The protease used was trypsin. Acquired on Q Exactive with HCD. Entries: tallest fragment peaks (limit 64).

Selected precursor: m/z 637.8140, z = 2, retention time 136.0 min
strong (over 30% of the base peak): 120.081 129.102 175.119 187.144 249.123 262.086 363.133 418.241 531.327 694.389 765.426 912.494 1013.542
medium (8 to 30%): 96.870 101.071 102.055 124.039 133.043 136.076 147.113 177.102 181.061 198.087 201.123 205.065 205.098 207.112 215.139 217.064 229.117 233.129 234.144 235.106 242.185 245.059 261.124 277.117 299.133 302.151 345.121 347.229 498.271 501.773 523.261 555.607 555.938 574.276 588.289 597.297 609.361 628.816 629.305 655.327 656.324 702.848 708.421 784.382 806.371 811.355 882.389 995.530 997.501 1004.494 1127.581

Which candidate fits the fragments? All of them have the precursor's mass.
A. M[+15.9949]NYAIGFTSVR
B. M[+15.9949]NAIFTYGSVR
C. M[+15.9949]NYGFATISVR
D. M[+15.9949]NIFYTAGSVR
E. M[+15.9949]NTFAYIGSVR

The answer is M[+15.9949]NTFAYIGSVR, option E. In terms of matched b and y ions, the counts are 4 for A, 5 for B, 4 for C, 5 for D and 10 for E.

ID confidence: 99%
Ions assigned: 120.081 imm(F); 136.076 imm(Y); 175.119 y1; 198.087 b2-CH4SO; 207.112 internal AY-CO; 235.106 internal AY; 245.059 b2-NH3; 249.123 internal TF; 262.086 b2; 299.133 b3-CH4SO; 345.121 b3-H2O; 363.133 b3; 418.241 y4; 498.271 y9-H2O^2; 531.327 y5; 629.305 p-NH3^2; 694.389 y6; 765.426 y7; 912.494 y8; 995.530 y9-H2O; 1013.542 y9; 1127.581 y10